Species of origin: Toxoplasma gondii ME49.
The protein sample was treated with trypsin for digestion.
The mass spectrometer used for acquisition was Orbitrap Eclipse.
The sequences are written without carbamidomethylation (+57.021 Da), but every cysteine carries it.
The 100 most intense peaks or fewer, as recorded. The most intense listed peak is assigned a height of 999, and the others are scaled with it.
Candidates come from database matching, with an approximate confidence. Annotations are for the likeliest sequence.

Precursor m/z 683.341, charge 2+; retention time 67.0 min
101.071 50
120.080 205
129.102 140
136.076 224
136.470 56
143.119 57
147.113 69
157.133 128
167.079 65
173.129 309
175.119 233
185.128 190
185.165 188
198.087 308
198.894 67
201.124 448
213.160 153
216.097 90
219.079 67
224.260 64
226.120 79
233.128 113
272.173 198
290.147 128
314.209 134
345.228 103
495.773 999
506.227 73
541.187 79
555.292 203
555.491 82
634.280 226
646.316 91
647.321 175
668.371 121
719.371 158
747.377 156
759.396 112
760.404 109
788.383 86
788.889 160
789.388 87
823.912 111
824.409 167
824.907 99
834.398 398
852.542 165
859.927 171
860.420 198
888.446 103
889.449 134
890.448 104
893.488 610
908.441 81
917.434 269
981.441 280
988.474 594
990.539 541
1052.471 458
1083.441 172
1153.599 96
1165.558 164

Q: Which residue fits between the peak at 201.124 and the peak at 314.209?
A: A gap of 113.085 fits leucine or isoleucine (L/I), residue mass 113.084.

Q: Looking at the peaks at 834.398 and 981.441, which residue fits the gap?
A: The distance between the peaks is 147.043, which fits the residue mass of methionine (M) with oxidation, 147.035.

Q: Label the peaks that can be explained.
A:
175.119,y1 +R
290.147,y2 +D
506.227,y4 +TD
634.280,y5 +Q
747.377,y6 +L
834.398,y7 +S
981.441,y8 +M[Oxidation]
1052.471,y9 +A
1165.558,y10 +I
201.124,b2 +SL
314.209,b3 +I
917.434,y8-CH4SO
988.474,y9-CH4SO
173.129,a2
101.071,Imm-Q

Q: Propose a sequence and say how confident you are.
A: SLIAM[Oxidation]SLQTDDR (firm, 99%)

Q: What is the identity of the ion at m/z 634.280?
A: The peak at m/z 634.280 is y5: the last 5 residues (QTDDR), charge 1+.